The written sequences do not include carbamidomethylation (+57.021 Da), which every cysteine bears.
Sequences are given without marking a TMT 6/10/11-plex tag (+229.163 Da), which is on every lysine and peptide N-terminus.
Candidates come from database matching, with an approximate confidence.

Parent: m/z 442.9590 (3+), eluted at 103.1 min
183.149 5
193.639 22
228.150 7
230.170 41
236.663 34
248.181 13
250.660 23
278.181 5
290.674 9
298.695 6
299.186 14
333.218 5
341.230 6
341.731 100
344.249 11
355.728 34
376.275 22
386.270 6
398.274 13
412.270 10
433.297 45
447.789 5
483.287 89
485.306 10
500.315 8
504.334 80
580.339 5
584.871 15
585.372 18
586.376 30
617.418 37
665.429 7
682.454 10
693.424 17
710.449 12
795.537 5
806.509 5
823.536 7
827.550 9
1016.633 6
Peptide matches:
- RNPLIAGK | 99%
Modifications: only the fixed ones
Mass error: +0.2 ppm
Share of listed intensity explained: 64%
Bond coverage: 7 of 7
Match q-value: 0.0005
Neutral mass: 1325.855 Da
Specificity: one end was not made by the enzyme
Peak assignments: {"376.275": "y(1)", "433.297": "y(2)", "504.334": "y(3)", "617.418": "y(4)", "827.550": "y(6)", "386.270": "b(1)", "193.639": "b(1)^2+", "500.315": "b(2)", "250.660": "b(2)^2+", "299.186": "b(3)^2+", "710.449": "b(4)", "355.728": "b(4)^2+", "823.536": "b(5)", "412.270": "b(5)^2+", "447.789": "b(6)^2+", "483.287": "b(2)-NH3", "580.339": "b(3)-NH3", "290.674": "b(3)-NH3^2+", "693.424": "b(4)-NH3", "806.509": "b(5)-NH3", "682.454": "a(4)", "795.537": "a(5)", "230.170": "whole tag"}

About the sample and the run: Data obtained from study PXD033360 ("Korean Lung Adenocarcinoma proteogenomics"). Origin (species): Homo sapiens. Experimental condition: material: lung tissue; clinical group: never-smoker lung adenocarcinoma without EGFR or ALK alteration; extract: tryptic peptides, high-pH reversed-phase fraction, global proteome; fraction: 22. Protein digestion was performed with trypsin. MS2 spectra: HCD, acquired on Q Exactive.